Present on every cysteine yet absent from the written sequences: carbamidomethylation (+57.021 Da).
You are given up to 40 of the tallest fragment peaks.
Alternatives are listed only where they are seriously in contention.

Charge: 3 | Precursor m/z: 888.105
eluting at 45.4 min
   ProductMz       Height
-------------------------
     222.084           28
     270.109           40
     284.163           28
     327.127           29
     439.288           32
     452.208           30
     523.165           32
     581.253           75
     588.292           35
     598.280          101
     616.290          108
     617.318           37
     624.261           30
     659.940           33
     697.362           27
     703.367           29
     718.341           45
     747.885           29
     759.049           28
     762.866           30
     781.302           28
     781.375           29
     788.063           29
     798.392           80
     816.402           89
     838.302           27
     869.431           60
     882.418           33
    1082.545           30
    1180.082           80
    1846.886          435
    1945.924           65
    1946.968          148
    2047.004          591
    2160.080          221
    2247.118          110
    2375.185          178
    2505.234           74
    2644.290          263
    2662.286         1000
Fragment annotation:
m/z 270.109: b3-H2O
m/z 588.292: a6
m/z 598.280: b6-H2O
m/z 616.290: b6
m/z 617.318: y11^2
m/z 798.392: b8-H2O
m/z 816.402: b8
m/z 869.431: b9-H2O
m/z 882.418: p-NH3^3
m/z 1846.886: y17
m/z 2047.004: y19
m/z 2160.080: y20
m/z 2247.118: y21
m/z 2375.185: y22
m/z 2662.286: p
Possible sequences: {"GTEQSITVAQDEGIRPNTTM[Oxidation]EGLAK": "probable"}
Modifications: oxidation on M20
Explained intensity: 71%
Protein match: Acetyl-CoA acyltransferase 1 (ACAA1, Q3ZC41)
Residues: 235-259
Protein's organism: Bos taurus
Observed mass: 2661.293 Da

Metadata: The biological source of the sample is Bos taurus. The sample: strain: Holstein (donor dams); material: pooled embryos; setting: developed in vivo; time: 8-12 cell stage. Proteolysis: trypsin. The data come from timsTOF Pro.